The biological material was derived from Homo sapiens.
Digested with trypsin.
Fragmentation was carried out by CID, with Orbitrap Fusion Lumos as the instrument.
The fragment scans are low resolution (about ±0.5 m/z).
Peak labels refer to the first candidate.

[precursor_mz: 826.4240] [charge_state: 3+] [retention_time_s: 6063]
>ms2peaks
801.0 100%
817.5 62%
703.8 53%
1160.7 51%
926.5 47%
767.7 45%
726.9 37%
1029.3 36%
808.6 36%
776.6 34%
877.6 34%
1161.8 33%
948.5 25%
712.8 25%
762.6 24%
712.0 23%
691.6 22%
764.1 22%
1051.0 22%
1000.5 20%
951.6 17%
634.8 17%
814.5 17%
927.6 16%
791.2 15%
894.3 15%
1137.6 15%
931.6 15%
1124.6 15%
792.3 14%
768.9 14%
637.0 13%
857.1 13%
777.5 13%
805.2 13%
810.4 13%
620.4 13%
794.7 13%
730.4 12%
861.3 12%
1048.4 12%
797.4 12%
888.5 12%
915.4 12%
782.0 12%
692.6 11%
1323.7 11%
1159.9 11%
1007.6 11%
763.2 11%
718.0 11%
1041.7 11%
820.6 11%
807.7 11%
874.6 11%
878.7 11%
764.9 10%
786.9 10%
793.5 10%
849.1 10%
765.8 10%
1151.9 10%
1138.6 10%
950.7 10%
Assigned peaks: no assignments
Best candidate: unidentified
Observed mass: 2476.250 Da